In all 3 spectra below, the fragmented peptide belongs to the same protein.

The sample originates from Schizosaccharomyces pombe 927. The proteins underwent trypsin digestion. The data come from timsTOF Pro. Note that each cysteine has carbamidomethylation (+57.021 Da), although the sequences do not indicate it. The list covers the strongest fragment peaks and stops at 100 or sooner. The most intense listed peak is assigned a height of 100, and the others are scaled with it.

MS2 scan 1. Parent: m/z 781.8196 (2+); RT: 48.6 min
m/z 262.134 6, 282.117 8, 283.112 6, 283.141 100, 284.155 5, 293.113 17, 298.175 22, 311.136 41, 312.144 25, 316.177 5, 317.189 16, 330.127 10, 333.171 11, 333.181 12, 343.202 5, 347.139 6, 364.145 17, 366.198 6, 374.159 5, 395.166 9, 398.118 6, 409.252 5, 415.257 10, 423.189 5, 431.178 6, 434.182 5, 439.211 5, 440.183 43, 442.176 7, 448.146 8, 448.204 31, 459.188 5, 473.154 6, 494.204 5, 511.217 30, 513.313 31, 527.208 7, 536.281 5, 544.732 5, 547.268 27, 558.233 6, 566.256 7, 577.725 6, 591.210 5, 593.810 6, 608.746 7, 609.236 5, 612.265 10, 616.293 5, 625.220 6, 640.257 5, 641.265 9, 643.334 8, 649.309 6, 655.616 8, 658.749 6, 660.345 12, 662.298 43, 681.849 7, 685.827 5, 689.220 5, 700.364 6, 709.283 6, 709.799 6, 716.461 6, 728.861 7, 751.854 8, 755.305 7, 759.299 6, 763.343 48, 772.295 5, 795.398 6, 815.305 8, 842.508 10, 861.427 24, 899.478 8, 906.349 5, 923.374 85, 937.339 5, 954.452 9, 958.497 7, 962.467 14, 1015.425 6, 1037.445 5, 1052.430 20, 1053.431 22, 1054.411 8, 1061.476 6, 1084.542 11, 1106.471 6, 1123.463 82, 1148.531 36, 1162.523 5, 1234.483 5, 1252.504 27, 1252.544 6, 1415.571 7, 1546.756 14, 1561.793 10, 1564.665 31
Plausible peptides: {"FYEAECTDVDADK": 0.99}
Assigned peaks:
283.141,a2+
293.113,internal YE
311.136,b2+
330.127,internal EAE
333.181,y3+
431.178,y4-NH3+
440.183,b3+
448.204,y4+
511.217,b4+
547.268,y5+
612.265,a5+
640.257,b5+
662.298,y6+
763.343,y7+
906.349,y8-NH3+
923.374,y8+
1052.430,y9+
1053.431,y9+ M+1
1123.463,y10+
1234.483,y11-H2O+
1252.504,y11+
1415.571,y12+

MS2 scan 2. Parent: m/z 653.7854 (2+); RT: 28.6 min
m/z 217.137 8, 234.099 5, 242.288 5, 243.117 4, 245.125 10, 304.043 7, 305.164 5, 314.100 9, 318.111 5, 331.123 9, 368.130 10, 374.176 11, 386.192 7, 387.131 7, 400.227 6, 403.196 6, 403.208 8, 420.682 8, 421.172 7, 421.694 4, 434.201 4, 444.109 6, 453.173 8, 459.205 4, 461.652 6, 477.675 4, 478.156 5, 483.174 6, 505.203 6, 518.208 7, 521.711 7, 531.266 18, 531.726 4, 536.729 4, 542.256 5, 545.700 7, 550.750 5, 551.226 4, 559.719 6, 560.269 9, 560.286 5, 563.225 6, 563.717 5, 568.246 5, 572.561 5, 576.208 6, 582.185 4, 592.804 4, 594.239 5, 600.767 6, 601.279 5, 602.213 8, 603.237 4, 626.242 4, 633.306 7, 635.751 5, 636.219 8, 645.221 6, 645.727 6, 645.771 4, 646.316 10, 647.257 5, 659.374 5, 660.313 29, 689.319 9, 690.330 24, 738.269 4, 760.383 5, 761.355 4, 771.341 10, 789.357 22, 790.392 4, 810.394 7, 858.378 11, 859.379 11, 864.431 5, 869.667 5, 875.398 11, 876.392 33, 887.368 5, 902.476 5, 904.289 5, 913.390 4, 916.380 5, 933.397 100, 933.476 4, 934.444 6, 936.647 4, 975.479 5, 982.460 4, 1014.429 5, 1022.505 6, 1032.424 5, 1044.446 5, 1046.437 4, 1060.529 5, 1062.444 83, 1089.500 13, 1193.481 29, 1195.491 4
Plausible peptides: {"LMEGSEEQNNR": 0.99}
Assigned peaks:
217.137,a2+
318.111,internal MEG
374.176,b3+
403.208,y3+
531.266,y4+
531.726,y9++
660.313,y5+
771.341,y6-H2O+
789.357,y6+
858.378,y7-H2O+
859.379,y7-H2O+ M+1
876.392,y7+
916.380,y8-NH3+
933.397,y8+
1044.446,y9-H2O+
1062.444,y9+
1193.481,y10+

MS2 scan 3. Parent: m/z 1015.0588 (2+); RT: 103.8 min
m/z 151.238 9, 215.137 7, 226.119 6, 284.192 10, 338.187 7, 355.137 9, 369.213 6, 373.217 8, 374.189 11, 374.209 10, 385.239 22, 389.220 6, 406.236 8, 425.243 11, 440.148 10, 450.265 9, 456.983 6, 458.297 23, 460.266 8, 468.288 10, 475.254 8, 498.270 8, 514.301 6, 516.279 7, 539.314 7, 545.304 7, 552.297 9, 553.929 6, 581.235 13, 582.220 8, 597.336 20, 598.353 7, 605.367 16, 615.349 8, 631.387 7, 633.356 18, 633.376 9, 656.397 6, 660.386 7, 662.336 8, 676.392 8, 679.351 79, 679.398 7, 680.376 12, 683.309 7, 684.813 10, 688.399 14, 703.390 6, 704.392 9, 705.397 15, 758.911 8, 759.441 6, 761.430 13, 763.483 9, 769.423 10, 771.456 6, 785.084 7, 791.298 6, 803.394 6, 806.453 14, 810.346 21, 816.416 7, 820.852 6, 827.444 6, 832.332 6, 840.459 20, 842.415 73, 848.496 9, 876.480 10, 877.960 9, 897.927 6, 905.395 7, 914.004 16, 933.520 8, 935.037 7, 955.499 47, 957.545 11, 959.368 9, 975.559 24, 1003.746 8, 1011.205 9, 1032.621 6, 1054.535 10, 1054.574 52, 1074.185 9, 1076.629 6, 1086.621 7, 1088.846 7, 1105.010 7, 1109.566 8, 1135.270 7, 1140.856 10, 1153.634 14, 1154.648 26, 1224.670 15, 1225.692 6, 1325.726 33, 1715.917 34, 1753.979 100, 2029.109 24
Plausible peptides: {"TTLGLFATAVVLYGANVYR": 0.99}
Assigned peaks:
338.187,y2+
389.220,internal GLFA
468.288,b5-H2O+
605.367,a6+
615.349,b6-H2O+
633.356,b6+
662.336,y6-NH3+
679.351,y6+
704.392,b7+
842.415,y7+
876.480,b9+
914.004,y17++
955.499,y8+
957.545,b10-H2O+
975.559,b10+
1054.574,y9+
1153.634,y10+
1224.670,y11+
1325.726,y12+
2029.109,precursor+

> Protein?
Probable NADH-ubiquinone oxidoreductase C3A11.07, mitochondrial (SPAC3A11.07, O14121).

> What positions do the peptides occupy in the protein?
TTLGLFATAVVLYGANVYR (58-76), FYEAECTDVDADK (162-174), LMEGSEEQNNR (376-386).

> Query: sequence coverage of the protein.
covered=43; length=551 residues; coverage=8%